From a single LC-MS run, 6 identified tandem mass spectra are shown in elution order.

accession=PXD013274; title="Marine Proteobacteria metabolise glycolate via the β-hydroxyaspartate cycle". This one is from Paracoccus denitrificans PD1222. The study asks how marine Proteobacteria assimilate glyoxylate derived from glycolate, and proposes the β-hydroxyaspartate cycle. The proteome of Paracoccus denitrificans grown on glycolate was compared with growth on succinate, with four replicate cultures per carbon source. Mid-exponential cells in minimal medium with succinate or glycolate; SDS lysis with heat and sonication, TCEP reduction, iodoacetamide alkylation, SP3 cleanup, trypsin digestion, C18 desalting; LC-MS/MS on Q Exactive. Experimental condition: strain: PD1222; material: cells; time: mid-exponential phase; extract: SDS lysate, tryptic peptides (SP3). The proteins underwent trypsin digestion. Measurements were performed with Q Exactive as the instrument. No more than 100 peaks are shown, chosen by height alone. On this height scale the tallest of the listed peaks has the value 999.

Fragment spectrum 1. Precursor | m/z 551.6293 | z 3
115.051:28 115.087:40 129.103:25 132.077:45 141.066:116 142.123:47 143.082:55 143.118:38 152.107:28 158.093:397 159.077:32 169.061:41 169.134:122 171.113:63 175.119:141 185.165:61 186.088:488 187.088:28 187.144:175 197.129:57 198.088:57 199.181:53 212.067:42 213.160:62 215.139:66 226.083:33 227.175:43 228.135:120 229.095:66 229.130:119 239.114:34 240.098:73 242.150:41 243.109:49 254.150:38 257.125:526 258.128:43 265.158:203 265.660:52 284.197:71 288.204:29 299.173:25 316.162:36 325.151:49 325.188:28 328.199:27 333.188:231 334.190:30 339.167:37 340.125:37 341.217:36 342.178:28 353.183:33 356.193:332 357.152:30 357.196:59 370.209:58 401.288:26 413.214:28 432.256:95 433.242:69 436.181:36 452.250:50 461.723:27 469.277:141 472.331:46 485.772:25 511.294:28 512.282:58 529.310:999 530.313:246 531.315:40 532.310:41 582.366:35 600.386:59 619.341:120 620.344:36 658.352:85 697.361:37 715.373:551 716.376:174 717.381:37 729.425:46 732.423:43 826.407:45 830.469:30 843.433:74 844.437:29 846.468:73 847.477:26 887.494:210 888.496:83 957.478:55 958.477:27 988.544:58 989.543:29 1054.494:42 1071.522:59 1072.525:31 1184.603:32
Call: NAAVILNNQGEPVGTR
Confidence: 99%
Stretches of unproven order: N1-A2, G14-T15
Marked peaks: 115.087 = int(AA-CO) | 141.066 = int(GT-H2O) | 143.082 = int(AA) | 143.118 = int(AV-CO) | 158.093 = a2 | 159.077 = int(GT) | 169.061 = b2-NH3 | 169.134 = int(PV-CO) | 171.113 = int(AV) | 175.119 = y1 | 185.165 = int(VI-CO) | 186.088 = b2 | 197.129 = int(PV) | 199.181 = int(IL-CO) | 213.160 = int(VI) | 227.175 = int(IL) | 228.135 = int(LN) | 229.095 = int(NN) | 229.130 = a3 | 239.114 = b3-H2O | 240.098 = b3-NH3 | 242.150 = int(AAV) | 243.109 = int(NQ) | 254.150 = int(PVG) | 257.125 = b3 | 258.128 = b3 iso1 | 265.158 = y5++ | 265.660 = y5++ iso1 | 284.197 = int(AVI) | 316.162 = y3-NH3 | 328.199 = a4 | 333.188 = y3 | 334.190 = y3 iso1 | 339.167 = b4-NH3 | 341.217 = int(ILN) | 342.178 = int(LNN) | 356.193 = b4 | 357.152 = int(NNQ) | 357.196 = b4 iso1 | 413.214 = y8-H2O++ | 432.256 = y4 | 452.250 = b5-NH3 | 469.277 = b5 | 511.294 = y5-H2O | 512.282 = y5-NH3 | 529.310 = y5 | 530.313 = y5 iso1 | 531.315 = y5 iso2 | 582.366 = b6 | 658.352 = y6 | 697.361 = y7-H2O | 715.373 = y7 | 716.376 = y7 iso1 | 717.381 = y7 iso2 | 826.407 = y8-NH3 | 843.433 = y8 | 844.437 = y8 iso1 | 957.478 = y9 | 958.477 = y9 iso1 | 1054.494 = y10-NH3 | 1071.522 = y10 | 1072.525 = y10 iso1 | 1184.603 = y11
Probably mixed in: LTGTEQALLR (2+), giving 215.139 = b2 | 288.204 = y2 | 401.288 = y3 | 600.386 = y5 | 729.425 = y6 | 830.469 = y7 | 887.494 = y8 | 988.544 = y9

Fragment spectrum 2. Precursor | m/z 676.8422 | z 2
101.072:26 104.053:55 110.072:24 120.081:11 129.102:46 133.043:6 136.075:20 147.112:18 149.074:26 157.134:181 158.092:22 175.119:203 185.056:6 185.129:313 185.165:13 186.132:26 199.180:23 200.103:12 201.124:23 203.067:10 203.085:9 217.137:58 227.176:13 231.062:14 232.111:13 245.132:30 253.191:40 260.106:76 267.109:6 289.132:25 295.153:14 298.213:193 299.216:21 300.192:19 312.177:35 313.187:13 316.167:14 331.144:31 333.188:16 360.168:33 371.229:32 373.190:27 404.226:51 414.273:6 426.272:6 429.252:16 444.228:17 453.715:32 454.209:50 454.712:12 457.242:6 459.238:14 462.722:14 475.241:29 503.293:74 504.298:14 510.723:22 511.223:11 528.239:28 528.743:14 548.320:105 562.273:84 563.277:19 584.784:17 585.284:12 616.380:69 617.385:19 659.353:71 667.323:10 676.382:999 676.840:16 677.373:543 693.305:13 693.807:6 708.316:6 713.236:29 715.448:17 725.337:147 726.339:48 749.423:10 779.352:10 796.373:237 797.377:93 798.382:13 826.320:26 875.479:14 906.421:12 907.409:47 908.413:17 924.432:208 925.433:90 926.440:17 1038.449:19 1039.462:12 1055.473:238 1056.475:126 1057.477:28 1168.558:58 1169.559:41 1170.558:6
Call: ALIMQAYSYHR
Confidence: 99%
Stretches of unproven order: A1-L2
Marked peaks: 101.072 = immonium Q | 104.053 = immonium M | 110.072 = immonium H | 136.075 = immonium Y | 157.134 = a2 | 158.092 = y1-NH3 | 175.119 = y1 | 185.129 = b2 | 186.132 = b2 iso1 | 199.180 = int(LI-CO) | 200.103 = int(QA) | 217.137 = int(IM-CO) | 227.176 = int(LI) | 232.111 = int(MQ-CO) | 245.132 = int(IM) | 260.106 = int(MQ) | 295.153 = y2-NH3 | 298.213 = b3 | 299.216 = b3 iso1 | 312.177 = y2 | 331.144 = int(MQA) | 373.190 = int(IMQ) | 429.252 = b4 | 444.228 = int(IMQA) | 453.715 = y7-H2O++ | 454.209 = y7-NH3++ | 454.712 = y7-NH3++ iso1 | 462.722 = y7++ | 475.241 = y3 | 528.239 = y8++ | 528.743 = y8++ iso1 | 562.273 = y4 | 563.277 = y4 iso1 | 584.784 = y9++ | 585.284 = y9++ iso1 | 676.840 = precursor++ | 708.316 = y5-NH3 | 725.337 = y5 | 726.339 = y5 iso1 | 779.352 = y6-NH3 | 796.373 = y6 | 797.377 = y6 iso1 | 798.382 = y6 iso2 | 906.421 = y7-H2O | 907.409 = y7-NH3 | 908.413 = y7-NH3 iso1 | 924.432 = y7 | 925.433 = y7 iso1 | 926.440 = y7 iso2 | 1038.449 = y8-NH3 | 1055.473 = y8 | 1056.475 = y8 iso1 | 1057.477 = y8 iso2 | 1168.558 = y9 | 1169.559 = y9 iso1 | 1170.558 = y9 iso2

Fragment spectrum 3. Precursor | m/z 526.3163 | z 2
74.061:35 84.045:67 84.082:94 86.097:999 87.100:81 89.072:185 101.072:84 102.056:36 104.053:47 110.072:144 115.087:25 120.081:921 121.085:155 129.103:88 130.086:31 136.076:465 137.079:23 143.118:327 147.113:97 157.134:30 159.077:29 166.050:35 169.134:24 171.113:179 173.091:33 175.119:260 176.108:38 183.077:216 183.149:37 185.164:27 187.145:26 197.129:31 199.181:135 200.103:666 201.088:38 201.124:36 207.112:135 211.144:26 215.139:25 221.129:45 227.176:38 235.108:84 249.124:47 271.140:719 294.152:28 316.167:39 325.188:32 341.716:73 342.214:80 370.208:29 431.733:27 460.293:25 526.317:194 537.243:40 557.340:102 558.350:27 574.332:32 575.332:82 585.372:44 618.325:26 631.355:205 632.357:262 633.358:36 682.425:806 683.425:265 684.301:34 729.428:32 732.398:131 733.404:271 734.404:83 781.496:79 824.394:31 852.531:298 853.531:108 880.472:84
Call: AQAVPPSLLR
Confidence: 99%
Stretches of unproven order: A1-Q2, P6-L9
Marked peaks: 84.045 = immonium Q-NH3 | 86.097 = immonium L/I | 87.100 = immonium L/I iso1 | 101.072 = immonium Q | 143.118 = int(AV-CO) | 169.134 = int(VP-CO) | 171.113 = int(AV) | 175.119 = y1 | 183.077 = b2-NH3 | 197.129 = int(VP) | 199.181 = int(LL-CO) | 200.103 = b2 | 201.124 = int(SL) | 227.176 = int(LL) | 271.140 = b3 | 341.716 = y6++ | 342.214 = a4 | 370.208 = b4 | 526.317 = precursor++ | 585.372 = y5 | 682.425 = y6 | 683.425 = y6 iso1 | 781.496 = y7 | 852.531 = y8 | 853.531 = y8 iso1

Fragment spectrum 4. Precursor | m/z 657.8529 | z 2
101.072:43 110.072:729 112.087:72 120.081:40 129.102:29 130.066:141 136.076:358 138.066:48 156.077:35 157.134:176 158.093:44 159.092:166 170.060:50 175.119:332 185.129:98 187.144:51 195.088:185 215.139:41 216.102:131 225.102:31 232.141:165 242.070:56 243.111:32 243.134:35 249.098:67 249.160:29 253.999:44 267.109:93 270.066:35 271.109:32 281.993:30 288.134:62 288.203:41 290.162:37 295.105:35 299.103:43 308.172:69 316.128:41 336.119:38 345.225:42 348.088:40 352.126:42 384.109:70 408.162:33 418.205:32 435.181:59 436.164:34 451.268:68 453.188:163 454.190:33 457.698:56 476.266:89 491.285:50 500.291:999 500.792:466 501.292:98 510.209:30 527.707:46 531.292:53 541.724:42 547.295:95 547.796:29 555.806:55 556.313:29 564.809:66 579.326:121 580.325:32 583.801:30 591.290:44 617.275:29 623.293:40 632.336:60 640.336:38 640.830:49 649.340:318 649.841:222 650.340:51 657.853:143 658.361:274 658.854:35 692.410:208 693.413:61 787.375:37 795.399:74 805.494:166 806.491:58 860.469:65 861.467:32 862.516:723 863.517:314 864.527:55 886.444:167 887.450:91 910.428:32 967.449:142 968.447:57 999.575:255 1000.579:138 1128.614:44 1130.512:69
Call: WEHGLLQYLR
Confidence: 99%
Stretches of unproven order: none
Marked peaks: 101.072 = immonium Q | 110.072 = immonium H | 112.087 = immonium R-NH3 | 136.076 = immonium Y | 158.093 = y1-NH3 | 159.092 = immonium W | 175.119 = y1 | 195.088 = int(HG) | 249.098 = int(EH-H2O) | 267.109 = int(EH) | 288.134 = a2 | 288.203 = y2 | 308.172 = int(HGL) | 316.128 = b2 | 435.181 = b3-H2O | 451.268 = y3 | 453.188 = b3 | 454.190 = b3 iso1 | 500.291 = y8++ | 500.792 = y8++ iso1 | 501.292 = y8++ iso2 | 510.209 = b4 | 555.806 = y9-H2O++ | 564.809 = y9++ | 579.326 = y4 | 580.325 = y4 iso1 | 623.293 = b5 | 649.340 = precursor-NH3++ | 649.841 = precursor-NH3++ iso1 | 650.340 = precursor-NH3++ iso2 | 657.853 = precursor++ | 692.410 = y5 | 693.413 = y5 iso1 | 805.494 = y6 | 806.491 = y6 iso1 | 862.516 = y7 | 863.517 = y7 iso1 | 864.527 = y7 iso2 | 999.575 = y8 | 1000.579 = y8 iso1 | 1128.614 = y9

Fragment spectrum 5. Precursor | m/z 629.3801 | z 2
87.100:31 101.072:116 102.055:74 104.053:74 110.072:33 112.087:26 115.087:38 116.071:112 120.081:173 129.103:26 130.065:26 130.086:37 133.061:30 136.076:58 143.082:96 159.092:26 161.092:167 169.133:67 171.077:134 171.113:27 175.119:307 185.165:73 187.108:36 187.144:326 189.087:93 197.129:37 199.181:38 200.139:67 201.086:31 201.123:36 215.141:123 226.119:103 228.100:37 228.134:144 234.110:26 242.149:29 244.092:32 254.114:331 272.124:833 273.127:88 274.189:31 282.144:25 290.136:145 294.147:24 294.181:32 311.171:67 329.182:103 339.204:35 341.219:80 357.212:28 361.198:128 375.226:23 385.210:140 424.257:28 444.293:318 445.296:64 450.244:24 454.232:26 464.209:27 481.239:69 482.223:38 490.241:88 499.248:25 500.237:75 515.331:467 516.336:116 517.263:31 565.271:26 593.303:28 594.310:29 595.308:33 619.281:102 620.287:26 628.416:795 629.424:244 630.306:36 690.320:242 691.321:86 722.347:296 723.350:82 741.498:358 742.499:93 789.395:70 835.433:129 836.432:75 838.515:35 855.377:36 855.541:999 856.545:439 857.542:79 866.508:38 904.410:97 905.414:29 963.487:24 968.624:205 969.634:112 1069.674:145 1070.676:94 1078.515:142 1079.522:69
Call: STTINILAGLVR
Confidence: 99%
Stretches of unproven order: S1-T2, G9-L10
Marked peaks: 112.087 = immonium R-NH3 | 161.092 = a2 | 171.077 = b2-H2O | 171.113 = int(GL) | 175.119 = y1 | 187.144 = int(TI-CO) | 189.087 = b2 | 197.129 = int(TI-H2O) | 200.139 = int(IN-CO) | 215.141 = int(TI) | 228.134 = int(IN) | 242.149 = int(LAG) | 272.124 = b3-H2O | 273.127 = b3-H2O iso1 | 274.189 = y2 | 290.136 = b3 | 311.171 = int(TIN-H2O) | 329.182 = int(TIN) | 341.219 = int(INI) | 385.210 = b4-H2O | 444.293 = y4 | 445.296 = y4 iso1 | 499.248 = b5-H2O | 500.237 = b5-NH3 | 515.331 = y5 | 516.336 = y5 iso1 | 517.263 = b5 | 741.498 = y7 | 742.499 = y7 iso1 | 838.515 = y8-NH3 | 855.541 = y8 | 856.545 = y8 iso1 | 857.542 = y8 iso2 | 968.624 = y9 | 969.634 = y9 iso1 | 1069.674 = y10 | 1070.676 = y10 iso1
Probably mixed in: QPIRDELQDVAEEWR (3+), giving 226.119 = b2 | 339.204 = b3 | 361.198 = y2 | 490.241 = y3 | 619.281 = y4 | 690.320 = y5 | 789.395 = y6

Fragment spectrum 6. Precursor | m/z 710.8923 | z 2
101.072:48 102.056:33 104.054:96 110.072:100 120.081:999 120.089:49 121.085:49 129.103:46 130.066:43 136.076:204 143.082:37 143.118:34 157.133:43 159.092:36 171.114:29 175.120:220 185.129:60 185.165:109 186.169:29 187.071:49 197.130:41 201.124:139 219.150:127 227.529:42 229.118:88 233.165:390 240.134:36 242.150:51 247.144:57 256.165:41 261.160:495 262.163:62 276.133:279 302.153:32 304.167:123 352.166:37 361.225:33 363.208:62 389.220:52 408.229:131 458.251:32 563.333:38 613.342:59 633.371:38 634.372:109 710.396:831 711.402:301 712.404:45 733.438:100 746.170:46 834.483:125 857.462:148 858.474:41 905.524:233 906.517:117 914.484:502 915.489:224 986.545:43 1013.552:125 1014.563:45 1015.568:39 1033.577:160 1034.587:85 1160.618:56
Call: FLFVGFPPAAAGAR
Confidence: 90%
Stretches of unproven order: F1-L2, F6-P7, P8-A13
Marked peaks: 120.081 = immonium F | 121.085 = immonium F iso1 | 143.082 = int(AA) | 175.120 = y1 | 219.150 = int(FV-CO) | 233.165 = a2 | 240.134 = int(PAA) | 247.144 = int(FV) | 261.160 = b2 | 262.163 = b2 iso1 | 304.167 = int(FVG) | 408.229 = b3 | 613.342 = y7 | 857.462 = y9 | 914.484 = y10 | 915.489 = y10 iso1 | 1013.552 = y11 | 1014.563 = y11 iso1 | 1015.568 = y11 iso2 | 1160.618 = y12